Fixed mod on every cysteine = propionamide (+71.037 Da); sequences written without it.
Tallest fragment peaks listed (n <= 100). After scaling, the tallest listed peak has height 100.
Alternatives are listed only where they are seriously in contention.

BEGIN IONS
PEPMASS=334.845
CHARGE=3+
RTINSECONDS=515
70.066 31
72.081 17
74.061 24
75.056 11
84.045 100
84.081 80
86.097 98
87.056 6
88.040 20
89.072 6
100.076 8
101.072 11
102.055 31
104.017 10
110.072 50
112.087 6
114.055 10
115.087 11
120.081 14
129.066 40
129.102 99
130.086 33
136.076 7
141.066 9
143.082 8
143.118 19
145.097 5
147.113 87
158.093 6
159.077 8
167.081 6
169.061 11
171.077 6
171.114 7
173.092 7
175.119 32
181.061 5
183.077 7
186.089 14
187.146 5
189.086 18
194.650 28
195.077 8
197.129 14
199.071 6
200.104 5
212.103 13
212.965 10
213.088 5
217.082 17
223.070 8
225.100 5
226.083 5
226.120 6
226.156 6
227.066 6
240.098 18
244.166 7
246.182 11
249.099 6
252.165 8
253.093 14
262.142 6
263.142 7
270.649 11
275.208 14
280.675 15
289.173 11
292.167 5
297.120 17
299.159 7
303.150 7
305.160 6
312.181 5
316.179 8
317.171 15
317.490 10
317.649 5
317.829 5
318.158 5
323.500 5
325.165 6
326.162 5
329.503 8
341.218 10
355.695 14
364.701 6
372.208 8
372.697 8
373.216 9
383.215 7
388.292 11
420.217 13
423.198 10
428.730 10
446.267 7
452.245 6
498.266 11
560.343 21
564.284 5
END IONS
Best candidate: EQGQGDLKK [very high, 99%]
Modified residues: none
Molecular formula: C41H71N13O16
Explained intensity: 48%
From protein: Signal recognition particle subunit SRP72 (SRP72, E1BB38)
Organism: Bos taurus
Precursor neutral mass: 1001.513 Da
Order not fixed by the main ion series: E1-Q2, G3-Q4
Marked peaks:
- immonium E-H2O, 84.045
- y1-H2O, 129.102
- immonium L/I, 86.097
- y1, 147.113
- immonium K-NH3, 84.081
- y1-NH3, 130.086
- a1, 102.055
- y3++, 194.650
- y1++, 74.061
- y5, 560.343
- immonium D, 88.040
- b2-H2O, 240.098
- b3-H2O, 297.120
- y5++, 280.675
- y2, 275.208
- y3, 388.292
- immonium Q, 101.072
- y8-NH3++, 428.730
- y7++, 373.216
- y4++, 252.165
- y7-NH3++, 364.701

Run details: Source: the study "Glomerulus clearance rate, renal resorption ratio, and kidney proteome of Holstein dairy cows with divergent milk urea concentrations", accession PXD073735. Organism of origin: Bos taurus. Conditions of this sample: strain: German Holstein; material: kidney cortex and medulla; medium: total mixed ration, 15% crude protein. The enzyme used for digestion was trypsin. Note that the instrument was Q Exactive HF.